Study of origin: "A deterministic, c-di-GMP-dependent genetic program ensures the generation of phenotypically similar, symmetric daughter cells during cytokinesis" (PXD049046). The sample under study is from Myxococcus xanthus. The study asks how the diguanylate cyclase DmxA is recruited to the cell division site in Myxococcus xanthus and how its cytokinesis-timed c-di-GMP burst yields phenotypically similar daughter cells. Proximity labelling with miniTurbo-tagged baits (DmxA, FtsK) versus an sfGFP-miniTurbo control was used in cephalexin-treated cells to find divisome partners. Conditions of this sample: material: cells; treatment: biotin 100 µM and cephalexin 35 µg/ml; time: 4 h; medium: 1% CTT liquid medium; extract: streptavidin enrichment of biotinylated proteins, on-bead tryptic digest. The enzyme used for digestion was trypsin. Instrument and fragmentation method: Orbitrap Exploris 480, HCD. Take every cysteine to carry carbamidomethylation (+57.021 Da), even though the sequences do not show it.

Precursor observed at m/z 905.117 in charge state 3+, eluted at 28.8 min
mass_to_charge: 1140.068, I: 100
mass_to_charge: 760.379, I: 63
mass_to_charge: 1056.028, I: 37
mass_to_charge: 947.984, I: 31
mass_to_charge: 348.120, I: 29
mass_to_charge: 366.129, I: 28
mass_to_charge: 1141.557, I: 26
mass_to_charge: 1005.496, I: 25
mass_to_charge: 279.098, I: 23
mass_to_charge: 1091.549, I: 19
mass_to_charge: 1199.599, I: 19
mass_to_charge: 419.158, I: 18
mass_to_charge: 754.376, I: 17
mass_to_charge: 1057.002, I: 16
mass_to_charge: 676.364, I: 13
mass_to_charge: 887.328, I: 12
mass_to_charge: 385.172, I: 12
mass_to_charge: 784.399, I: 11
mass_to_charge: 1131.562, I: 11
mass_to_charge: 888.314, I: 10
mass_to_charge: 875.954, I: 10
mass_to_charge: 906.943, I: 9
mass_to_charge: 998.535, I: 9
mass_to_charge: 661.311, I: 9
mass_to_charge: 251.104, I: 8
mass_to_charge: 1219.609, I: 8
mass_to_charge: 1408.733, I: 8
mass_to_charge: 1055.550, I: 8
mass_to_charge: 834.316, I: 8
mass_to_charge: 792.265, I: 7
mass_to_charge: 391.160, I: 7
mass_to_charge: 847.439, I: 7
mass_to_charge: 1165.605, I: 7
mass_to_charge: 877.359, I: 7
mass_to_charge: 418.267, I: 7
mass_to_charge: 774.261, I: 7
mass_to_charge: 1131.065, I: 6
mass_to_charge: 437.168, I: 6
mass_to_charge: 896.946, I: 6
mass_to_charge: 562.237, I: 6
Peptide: MEMGLVSSPAPVSEVGSGPEK(bio)TIGK - unlikely
Labelled peaks:
y4: 418.267
b5: 562.237
b6: 661.311
y15-NH3^2+: 847.439
y7: 998.535
y8: 1055.550
b12: 1199.599